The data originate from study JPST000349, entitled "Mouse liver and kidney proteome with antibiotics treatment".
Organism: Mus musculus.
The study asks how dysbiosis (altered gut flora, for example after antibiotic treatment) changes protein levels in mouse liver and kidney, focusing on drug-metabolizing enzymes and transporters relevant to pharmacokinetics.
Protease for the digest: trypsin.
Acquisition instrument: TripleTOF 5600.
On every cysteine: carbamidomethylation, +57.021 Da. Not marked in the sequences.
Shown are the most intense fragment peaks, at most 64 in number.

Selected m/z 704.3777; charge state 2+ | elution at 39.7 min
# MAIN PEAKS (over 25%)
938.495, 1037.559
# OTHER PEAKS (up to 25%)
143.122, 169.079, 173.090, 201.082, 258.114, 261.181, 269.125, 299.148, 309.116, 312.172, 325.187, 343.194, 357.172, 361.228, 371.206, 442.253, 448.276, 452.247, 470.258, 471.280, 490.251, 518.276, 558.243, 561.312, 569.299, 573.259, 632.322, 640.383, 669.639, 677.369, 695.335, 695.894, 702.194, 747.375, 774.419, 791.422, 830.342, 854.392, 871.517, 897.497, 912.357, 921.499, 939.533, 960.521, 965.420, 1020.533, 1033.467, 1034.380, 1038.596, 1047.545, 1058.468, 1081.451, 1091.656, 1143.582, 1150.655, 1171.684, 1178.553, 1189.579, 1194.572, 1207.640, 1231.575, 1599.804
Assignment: AEGIVFNTQSTIK, 0.90
Precursor error: +0.2 ppm; Share of listed intensity explained: 37%; Backbone bonds with an ion: 5 of 12; Measured neutral mass: 1406.741 Da
Matched peaks: a(2) (173.09), y(4) (448.28), b(5)-18 (452.25), b(5) (470.26), y(7) (791.42), y(8) (938.50), y(9)-17 (1020.53), y(9) (1037.56), y(10) (1150.66)